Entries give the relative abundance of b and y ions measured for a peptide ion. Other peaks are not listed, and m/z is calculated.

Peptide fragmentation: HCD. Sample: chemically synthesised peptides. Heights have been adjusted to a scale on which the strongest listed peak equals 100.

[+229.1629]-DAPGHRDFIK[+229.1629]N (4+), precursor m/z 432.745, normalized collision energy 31
133.061 16 y1
288.494 1 b6³⁺
326.837 30 b7³⁺
345.197 25 b1
354.187 2 b5²⁺
375.859 22 b8³⁺
386.891 4 y7³⁺
413.554 3 b9³⁺
416.234 52 b2
432.238 6 b6²⁺
438.249 4 y9³⁺
461.928 1 y10³⁺
489.751 69 b7²⁺
490.319 62 y2
511.303 6 y6²⁺
513.287 1 b3
532.640 86 b10³⁺
563.286 100 b8²⁺
570.308 10 b4
579.833 10 y7²⁺
603.403 2 y3
608.343 21 y8²⁺
619.828 4 b9²⁺
656.870 3 y9²⁺
750.471 1 y4

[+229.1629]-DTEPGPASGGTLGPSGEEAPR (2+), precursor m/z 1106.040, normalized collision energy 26
175.119 2 y1
272.172 11 y2
343.209 17 y3
345.197 26 b1
446.245 8 b2
472.251 10 y4
575.287 100 b3
658.315 2 y6
672.340 5 b4
729.362 8 b5
818.900 26 y18²⁺
842.400 9 y8
883.421 2 y19²⁺
897.452 8 b7
899.422 13 y9
984.484 8 b8
1012.506 4 y10
1098.526 5 b10
1113.553 2 y11
1170.575 3 y12
1227.596 5 y13
1312.658 7 b12
1314.628 4 y14
1369.680 3 b13
1482.718 3 y16
1636.792 20 y18

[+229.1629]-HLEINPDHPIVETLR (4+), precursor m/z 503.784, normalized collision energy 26
175.119 5 y1
184.118 5 b1²⁺
240.660 13 b2²⁺
305.182 100 b3²⁺
361.724 31 b4²⁺
367.229 56 b1
389.251 7 y3
392.884 9 y10³⁺
395.879 18 b8³⁺
414.253 91 y7²⁺
418.745 42 b5²⁺
428.230 4 b9³⁺
430.898 4 y11³⁺
465.924 9 b10³⁺
467.271 2 b6²⁺
468.593 4 y12³⁺
480.313 22 b2
482.782 24 y8²⁺
498.947 2 b11³⁺
518.293 15 y4
524.785 16 b7²⁺
540.296 5 y9²⁺
549.302 2 y14³⁺
588.822 82 y10²⁺
593.314 31 b8²⁺
609.356 55 b3
617.362 44 y5
645.844 51 y11²⁺
702.386 29 y12²⁺
722.440 9 b4
730.446 9 y6
766.907 9 y13²⁺
827.499 29 y7
836.483 9 b5
964.557 4 y8
1048.562 11 b7

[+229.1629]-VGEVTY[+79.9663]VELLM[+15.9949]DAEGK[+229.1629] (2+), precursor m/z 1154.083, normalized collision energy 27
329.239 49 b1
376.276 24 y1
386.260 15 b2
433.297 70 y2
515.303 47 b3
562.340 15 y3
614.371 43 b4
633.377 100 y4
715.419 15 b5
748.404 19 y5
895.439 23 y6
958.448 17 b6
1008.523 19 y7
1057.517 24 b7
1121.607 31 y8
1186.559 21 b8
1250.650 11 y9
1299.644 22 b9
1349.718 6 y10
1412.728 14 b10
1559.763 5 b11
1674.790 14 b12
1693.796 8 y12
1792.864 4 y13
1874.870 6 b14
1978.928 5 y15

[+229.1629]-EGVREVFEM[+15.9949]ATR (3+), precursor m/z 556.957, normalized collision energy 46
175.119 100 y1
276.167 16 y2
336.206 28 b4²⁺
347.204 27 y3
359.213 25 b1
400.727 23 b5²⁺
416.234 54 b2
450.261 20 b6²⁺
494.239 2 y4
515.303 48 b3
523.795 27 b7²⁺
588.317 41 b8²⁺
623.282 1 y5
899.515 2 b6
1046.583 2 b7
1175.626 4 b8

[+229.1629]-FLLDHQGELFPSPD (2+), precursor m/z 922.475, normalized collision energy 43
231.098 79 y2
318.130 12 y3
377.239 17 b1
415.182 3 y4
490.323 25 b2
520.790 33 b7²⁺
585.311 32 b8²⁺
603.407 14 b3
641.853 3 b9²⁺
718.434 100 b4
855.493 25 b5
983.551 5 b6
1040.573 6 b7
1169.615 8 b8
1282.699 2 b9